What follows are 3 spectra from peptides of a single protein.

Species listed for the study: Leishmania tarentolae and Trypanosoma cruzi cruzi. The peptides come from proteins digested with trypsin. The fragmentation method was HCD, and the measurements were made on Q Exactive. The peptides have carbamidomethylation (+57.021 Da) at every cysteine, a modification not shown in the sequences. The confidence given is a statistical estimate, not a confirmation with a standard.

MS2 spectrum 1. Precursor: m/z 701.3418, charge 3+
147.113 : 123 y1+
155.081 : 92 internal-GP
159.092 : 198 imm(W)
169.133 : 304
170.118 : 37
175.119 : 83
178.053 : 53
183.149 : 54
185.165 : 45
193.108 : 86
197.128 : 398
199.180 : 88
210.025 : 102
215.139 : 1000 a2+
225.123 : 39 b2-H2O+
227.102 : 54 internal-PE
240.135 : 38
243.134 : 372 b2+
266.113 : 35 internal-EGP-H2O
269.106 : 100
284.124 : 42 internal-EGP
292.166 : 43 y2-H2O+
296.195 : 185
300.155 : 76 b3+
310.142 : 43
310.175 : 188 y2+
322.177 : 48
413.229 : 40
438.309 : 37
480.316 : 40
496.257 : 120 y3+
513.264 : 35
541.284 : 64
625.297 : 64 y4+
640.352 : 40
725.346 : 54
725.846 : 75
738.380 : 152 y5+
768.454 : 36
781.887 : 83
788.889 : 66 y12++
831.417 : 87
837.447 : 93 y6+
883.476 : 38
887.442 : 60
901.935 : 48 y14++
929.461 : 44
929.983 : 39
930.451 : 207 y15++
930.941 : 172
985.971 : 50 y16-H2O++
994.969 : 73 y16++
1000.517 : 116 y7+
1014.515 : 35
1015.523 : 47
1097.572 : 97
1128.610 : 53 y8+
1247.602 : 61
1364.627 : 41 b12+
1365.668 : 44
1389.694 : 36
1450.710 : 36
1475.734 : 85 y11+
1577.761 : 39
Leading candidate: LEGPETSMEKYVLEWYK - 0.99
Probably co-isolated: ELPVVIAMTMMDKVQTHR, 3+, precursor 700.37. Ions: 175.12 y1+, 541.28 y4+, 640.35 y5+, 883.48 y7+, 1014.52 y8+

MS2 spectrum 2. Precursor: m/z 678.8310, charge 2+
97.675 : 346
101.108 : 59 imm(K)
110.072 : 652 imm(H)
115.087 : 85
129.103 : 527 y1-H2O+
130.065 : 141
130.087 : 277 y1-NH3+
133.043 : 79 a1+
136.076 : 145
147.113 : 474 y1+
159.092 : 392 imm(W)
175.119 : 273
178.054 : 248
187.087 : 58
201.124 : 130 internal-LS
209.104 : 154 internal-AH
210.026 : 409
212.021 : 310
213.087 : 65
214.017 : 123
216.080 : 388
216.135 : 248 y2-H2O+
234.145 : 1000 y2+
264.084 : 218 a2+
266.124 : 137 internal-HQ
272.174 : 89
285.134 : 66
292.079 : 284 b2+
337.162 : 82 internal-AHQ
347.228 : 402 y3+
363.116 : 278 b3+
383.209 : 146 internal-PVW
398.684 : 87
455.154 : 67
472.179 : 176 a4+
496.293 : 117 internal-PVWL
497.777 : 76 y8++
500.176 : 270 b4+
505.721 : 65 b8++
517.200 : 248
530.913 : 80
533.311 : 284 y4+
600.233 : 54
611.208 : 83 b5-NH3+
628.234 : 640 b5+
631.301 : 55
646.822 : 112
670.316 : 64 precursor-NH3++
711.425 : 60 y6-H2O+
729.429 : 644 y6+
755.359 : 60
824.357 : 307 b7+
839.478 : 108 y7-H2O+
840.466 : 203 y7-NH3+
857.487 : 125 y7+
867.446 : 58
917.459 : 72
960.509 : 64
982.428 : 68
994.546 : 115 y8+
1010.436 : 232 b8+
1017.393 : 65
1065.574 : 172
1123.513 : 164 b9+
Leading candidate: CMAHQPVWLSK - 0.99

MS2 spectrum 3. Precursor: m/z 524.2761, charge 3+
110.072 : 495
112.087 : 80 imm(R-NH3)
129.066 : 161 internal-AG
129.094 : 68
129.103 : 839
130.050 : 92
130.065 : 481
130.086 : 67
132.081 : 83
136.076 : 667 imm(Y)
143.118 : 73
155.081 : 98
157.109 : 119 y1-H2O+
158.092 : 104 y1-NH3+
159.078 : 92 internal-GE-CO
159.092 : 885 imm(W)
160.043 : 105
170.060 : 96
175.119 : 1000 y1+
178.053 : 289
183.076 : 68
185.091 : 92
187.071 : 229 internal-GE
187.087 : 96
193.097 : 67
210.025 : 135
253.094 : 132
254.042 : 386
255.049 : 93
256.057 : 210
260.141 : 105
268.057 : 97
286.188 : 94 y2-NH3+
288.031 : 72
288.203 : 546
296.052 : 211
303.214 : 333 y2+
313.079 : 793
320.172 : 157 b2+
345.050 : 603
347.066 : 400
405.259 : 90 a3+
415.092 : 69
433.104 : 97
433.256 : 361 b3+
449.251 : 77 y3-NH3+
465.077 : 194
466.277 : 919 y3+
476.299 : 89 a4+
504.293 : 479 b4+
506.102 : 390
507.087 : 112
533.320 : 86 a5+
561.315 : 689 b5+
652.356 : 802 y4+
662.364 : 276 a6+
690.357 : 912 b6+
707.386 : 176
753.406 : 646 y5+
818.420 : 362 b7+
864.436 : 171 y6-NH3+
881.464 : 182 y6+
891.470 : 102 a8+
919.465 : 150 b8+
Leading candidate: RYLAGEQTWYKR - 0.99

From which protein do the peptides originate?
Uncharacterized protein (LtaPh_1513400, A0A640KIL4, Leishmania tarentolae).

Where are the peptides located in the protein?
CMAHQPVWLSK (63-73), LEGPETSMEKYVLEWYK (83-99), RYLAGEQTWYKR (188-199).

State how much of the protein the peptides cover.
40 of the 295 residues, or 14%.